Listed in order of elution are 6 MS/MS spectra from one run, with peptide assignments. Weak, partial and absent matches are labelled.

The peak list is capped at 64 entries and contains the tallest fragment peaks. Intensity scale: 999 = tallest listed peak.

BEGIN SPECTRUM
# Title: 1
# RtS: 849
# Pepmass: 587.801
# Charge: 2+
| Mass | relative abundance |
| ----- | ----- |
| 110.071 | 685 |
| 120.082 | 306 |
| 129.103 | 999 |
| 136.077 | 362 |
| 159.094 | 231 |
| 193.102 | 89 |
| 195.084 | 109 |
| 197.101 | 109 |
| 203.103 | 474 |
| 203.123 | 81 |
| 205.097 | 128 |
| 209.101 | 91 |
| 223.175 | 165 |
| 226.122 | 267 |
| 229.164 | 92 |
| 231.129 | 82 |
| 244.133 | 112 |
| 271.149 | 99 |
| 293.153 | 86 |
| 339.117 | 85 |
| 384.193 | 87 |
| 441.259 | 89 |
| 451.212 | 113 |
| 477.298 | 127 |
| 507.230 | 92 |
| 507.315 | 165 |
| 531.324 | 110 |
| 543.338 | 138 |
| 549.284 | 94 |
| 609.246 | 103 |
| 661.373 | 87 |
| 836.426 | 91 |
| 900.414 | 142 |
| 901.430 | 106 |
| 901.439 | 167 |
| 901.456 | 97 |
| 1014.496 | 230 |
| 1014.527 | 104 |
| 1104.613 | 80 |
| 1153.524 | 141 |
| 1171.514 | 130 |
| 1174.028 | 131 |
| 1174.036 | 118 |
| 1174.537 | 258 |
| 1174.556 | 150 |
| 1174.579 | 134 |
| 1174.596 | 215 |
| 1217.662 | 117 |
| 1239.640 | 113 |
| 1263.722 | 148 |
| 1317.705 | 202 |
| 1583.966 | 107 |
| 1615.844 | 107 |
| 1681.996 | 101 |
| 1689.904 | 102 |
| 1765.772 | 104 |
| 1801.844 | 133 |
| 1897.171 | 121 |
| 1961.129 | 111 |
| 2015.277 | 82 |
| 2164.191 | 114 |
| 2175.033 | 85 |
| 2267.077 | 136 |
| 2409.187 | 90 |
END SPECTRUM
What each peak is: -
Peptide candidates: no peptide assigned

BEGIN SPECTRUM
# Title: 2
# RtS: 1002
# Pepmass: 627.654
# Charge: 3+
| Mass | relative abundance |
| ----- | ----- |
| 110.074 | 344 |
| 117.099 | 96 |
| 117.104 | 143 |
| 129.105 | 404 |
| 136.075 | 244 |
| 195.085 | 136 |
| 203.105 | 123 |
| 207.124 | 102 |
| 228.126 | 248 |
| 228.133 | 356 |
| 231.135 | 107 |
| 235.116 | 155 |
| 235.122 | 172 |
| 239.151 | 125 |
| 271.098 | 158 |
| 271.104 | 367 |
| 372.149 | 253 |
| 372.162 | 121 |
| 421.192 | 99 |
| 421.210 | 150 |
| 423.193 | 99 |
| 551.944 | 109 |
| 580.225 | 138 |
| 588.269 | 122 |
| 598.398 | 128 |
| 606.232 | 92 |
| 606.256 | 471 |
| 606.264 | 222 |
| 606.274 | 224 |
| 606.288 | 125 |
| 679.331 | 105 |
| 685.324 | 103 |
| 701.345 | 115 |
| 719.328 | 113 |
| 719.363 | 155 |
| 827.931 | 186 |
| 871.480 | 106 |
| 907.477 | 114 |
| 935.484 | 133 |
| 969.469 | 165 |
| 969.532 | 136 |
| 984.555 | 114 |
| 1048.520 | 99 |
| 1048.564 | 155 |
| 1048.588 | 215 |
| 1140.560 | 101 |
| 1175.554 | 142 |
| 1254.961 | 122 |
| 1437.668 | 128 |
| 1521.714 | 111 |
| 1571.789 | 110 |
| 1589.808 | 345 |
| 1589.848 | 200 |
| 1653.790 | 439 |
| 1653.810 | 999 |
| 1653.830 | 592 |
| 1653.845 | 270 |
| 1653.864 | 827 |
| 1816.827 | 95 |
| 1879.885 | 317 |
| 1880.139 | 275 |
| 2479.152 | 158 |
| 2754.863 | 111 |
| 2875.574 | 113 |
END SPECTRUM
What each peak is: y2 = 271.104; y3 = 372.149; y5 = 606.264; y6 = 719.363; y8 = 969.469; y14 = 1653.810; y14^3+ = 551.944; b2 = 228.133; y5-H2O = 588.269; y6-H2O = 701.345; y14-CH4SO = 1589.808; b4-H2O = 421.210; internal-PNM(+15.99)LNV = 685.324; imm. H = 110.074
Peptide candidates:
* VQPNM(+15.99)LNVHLLPHTHD, probability 0.90
Chemical formula: C82H129N25O24S
Protein match: Lysosomal alpha-mannosidase (MAN2B1, O00754)
Location: 58-73

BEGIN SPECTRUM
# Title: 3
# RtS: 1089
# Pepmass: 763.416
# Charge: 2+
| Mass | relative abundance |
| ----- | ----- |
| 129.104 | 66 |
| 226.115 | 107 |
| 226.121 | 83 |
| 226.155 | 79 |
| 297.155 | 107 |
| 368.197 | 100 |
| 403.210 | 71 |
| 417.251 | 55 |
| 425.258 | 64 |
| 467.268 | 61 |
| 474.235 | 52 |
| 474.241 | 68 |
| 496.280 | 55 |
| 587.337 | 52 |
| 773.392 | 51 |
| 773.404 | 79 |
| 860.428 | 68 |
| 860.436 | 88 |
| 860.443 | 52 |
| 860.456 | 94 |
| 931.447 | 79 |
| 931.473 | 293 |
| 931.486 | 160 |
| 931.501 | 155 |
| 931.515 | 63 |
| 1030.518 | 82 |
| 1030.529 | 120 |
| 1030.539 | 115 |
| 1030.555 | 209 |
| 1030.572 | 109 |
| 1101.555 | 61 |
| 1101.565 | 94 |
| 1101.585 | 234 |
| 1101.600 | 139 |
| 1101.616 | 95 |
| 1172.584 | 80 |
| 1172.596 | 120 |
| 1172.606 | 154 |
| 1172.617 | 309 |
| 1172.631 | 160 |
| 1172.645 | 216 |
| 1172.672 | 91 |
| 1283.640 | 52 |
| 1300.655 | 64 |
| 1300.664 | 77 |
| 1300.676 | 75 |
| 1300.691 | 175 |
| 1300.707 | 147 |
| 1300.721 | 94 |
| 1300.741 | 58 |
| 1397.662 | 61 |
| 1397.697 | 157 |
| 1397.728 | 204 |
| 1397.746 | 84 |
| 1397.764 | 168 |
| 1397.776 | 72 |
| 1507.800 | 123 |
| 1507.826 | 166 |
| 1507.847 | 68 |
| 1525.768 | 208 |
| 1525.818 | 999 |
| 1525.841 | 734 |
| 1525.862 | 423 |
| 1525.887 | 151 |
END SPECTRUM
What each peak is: y5 = 403.210; y6 = 474.241; y8 = 773.404; y9 = 860.436; y10 = 931.473; y11 = 1030.539; y12 = 1101.585; y13 = 1172.617; y14 = 1300.676; y15 = 1397.728; b2 = 226.155; y14-NH3 = 1283.640; parent = 1525.818; internal-PQA = 297.155; internal-PQAA = 368.197; internal-PQAAV = 467.268
Peptide candidates:
* KPQAAVASWLAGGGRG, probability 0.99
Chemical formula: C67H108N22O19
Protein match: Glucoside xylosyltransferase 1 (GXYLT1, Q4G148)
Location: 40-55

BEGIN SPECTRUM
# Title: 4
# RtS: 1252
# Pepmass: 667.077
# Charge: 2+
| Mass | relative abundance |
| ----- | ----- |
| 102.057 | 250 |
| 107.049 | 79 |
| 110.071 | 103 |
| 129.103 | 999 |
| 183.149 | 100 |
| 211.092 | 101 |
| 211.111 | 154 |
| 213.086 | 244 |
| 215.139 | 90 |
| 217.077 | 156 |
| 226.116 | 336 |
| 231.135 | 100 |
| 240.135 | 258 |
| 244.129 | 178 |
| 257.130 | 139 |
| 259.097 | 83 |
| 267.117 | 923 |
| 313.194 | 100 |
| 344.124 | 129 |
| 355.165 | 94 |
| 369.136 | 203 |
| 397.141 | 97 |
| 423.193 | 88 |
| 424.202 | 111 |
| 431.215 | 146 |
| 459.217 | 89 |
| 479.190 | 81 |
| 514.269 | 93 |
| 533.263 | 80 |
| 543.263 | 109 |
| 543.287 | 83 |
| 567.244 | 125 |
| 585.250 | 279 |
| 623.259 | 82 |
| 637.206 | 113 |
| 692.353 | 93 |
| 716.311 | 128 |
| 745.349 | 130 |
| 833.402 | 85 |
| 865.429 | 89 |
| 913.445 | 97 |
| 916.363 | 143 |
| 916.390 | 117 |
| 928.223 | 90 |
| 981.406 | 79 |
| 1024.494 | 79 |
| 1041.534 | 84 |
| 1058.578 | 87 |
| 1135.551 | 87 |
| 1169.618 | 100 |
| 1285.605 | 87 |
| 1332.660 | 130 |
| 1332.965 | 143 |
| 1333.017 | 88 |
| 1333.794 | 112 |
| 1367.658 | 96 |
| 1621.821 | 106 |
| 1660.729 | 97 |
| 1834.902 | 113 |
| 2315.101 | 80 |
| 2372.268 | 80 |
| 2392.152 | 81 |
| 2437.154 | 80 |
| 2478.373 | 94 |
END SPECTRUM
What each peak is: -
Peptide candidates: not identified

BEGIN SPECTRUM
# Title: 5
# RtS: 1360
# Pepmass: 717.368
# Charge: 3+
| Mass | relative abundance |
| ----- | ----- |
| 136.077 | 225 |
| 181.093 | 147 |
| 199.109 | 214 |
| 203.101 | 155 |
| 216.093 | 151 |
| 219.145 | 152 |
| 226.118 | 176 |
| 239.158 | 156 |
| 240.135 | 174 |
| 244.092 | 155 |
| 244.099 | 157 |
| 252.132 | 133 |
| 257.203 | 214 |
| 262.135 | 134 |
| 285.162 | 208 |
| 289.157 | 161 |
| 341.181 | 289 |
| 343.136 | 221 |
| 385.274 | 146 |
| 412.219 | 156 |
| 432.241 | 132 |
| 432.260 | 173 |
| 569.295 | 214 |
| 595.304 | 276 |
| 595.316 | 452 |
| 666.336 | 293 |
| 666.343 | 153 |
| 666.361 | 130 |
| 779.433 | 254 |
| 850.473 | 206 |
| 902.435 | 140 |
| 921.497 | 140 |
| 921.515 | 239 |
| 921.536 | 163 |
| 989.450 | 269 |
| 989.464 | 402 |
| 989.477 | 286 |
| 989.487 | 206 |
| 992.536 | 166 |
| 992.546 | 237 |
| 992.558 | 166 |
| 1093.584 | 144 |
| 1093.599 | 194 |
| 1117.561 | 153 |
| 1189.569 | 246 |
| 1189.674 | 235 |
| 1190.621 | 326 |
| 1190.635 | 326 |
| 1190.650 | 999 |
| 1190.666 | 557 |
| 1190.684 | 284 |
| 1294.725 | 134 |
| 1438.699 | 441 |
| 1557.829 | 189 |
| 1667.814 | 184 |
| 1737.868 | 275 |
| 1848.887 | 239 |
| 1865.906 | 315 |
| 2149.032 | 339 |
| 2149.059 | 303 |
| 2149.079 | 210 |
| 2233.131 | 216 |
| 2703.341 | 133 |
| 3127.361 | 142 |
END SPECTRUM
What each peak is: y2 = 289.157; y7 = 902.435; y8 = 989.464; y9 = 1117.561; y12 = 1438.699; y15 = 1737.868; y16 = 1865.906; b3 = 285.162; y16-NH3 = 1848.887
Peptide candidates:
* NGLQADLSSFKSQELNERN, probability 0.85
Chemical formula: C89H144N28O34
Protein match: Low affinity immunoglobulin epsilon Fc receptor (FCER2, P06734)
Location: 114-132

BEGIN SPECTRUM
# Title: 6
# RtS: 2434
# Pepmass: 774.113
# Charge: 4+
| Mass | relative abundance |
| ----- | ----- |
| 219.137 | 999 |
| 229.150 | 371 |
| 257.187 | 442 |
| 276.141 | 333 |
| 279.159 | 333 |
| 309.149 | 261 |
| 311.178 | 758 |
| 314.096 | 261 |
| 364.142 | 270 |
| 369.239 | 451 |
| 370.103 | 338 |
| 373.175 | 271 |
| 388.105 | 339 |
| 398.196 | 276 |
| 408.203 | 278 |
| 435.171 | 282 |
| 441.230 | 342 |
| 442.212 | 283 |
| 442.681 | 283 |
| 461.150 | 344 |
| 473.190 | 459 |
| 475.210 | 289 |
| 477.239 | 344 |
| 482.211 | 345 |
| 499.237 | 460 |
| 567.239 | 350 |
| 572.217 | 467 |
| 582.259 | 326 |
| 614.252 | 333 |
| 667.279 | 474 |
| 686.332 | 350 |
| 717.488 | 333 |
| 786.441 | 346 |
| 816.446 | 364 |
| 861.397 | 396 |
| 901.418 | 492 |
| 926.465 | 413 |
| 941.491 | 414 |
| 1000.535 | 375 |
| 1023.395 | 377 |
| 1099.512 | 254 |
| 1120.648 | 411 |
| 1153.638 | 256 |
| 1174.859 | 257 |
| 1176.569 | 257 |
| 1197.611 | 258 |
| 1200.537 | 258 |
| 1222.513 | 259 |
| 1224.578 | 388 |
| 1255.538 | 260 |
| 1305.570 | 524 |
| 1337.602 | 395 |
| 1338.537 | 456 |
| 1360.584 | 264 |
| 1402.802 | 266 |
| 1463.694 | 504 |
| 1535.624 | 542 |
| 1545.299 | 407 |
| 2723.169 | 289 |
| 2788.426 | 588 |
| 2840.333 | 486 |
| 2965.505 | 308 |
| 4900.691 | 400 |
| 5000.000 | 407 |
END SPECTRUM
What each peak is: -
Peptide candidates: no reliable match

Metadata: The sample was prepared from Homo sapiens. Sample preparation did not include digestion with a protease. Measurements were performed with TripleTOF 5600 as the instrument.